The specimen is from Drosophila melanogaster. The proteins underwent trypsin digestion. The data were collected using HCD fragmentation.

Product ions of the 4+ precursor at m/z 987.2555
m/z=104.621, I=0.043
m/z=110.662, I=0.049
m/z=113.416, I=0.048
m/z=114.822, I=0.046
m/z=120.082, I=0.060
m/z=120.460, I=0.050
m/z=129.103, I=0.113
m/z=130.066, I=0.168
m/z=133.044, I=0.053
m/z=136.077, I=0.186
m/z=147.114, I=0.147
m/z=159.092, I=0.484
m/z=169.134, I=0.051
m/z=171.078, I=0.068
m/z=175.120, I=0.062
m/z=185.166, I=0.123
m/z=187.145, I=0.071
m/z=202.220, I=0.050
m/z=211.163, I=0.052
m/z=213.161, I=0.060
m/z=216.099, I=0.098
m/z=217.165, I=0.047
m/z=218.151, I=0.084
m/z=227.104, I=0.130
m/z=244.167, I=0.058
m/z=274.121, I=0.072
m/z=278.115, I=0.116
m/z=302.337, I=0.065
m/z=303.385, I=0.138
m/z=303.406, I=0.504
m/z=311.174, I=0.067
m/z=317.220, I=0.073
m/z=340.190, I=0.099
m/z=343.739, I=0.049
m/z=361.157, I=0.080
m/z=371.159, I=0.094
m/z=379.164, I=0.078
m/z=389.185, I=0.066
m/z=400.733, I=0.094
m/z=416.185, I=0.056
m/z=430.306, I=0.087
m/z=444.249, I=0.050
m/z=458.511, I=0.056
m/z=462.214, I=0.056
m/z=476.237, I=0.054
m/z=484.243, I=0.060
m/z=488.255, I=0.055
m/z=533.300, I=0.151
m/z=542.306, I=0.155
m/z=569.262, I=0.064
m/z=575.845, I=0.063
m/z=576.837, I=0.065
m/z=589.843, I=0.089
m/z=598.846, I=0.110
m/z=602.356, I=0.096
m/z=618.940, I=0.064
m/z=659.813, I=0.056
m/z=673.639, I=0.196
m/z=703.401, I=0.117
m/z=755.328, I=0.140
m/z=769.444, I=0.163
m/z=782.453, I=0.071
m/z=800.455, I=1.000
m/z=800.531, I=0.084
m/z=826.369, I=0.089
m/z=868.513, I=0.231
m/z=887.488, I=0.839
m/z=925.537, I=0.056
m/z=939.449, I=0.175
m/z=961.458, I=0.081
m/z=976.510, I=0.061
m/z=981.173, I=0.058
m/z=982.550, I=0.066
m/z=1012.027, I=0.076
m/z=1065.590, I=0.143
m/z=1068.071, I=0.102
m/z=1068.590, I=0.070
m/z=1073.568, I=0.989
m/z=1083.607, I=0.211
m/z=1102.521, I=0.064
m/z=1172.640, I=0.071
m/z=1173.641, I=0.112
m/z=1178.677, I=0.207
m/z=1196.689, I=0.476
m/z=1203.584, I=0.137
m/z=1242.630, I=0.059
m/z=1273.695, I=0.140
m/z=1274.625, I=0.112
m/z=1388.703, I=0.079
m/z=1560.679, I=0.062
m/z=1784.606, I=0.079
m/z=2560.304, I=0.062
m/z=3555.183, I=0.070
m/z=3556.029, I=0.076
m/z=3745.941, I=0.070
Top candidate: KHQVYIVGGTIPELGENDAIYNTC[Carbamidomethyl]TVWSPTGDLVAK
Confidence: 99%
Elemental formula: C176H273N45O56S
Calculated monoisotopic mass: 3944.9619 Da
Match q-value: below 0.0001
Fragment matches: y1-H2O = 129.103 | imm C(cam) = 133.044 | imm Y = 136.077 | y1 = 147.114 | imm W = 159.092 | int. IV-CO = 185.166 | int. IV = 213.161 | int. NT = 216.099 | y2 = 218.151 | int. PE = 227.104 | int. WS = 274.121 | int. YN = 278.115 | y3 = 317.220 | int. IPE = 340.190 | int. C[Carbamidomethyl]TV = 361.157 | int. PTGD = 371.159 | int. YNT = 379.164 | y8^2 = 400.733 | y4 = 430.306 | y9^2 = 444.249 | int. PTGDL = 484.243 | b10-H2O^2 = 533.300 | b10^2 = 542.306 | b11-H2O^2 = 589.843 | b11^2 = 598.846 | y6 = 602.356 | y7 = 703.401 | b6 = 769.444 | y8-H2O = 782.453 | y8 = 800.455 | b7 = 868.513 | y9 = 887.488 | b8 = 925.537 | b9 = 982.550 | b10-H2O = 1065.590 | b20^2 = 1068.071 | y10 = 1073.568 | b10 = 1083.607 | y11 = 1172.640 | b11-H2O = 1178.677 | b11 = 1196.689 | y12 = 1273.695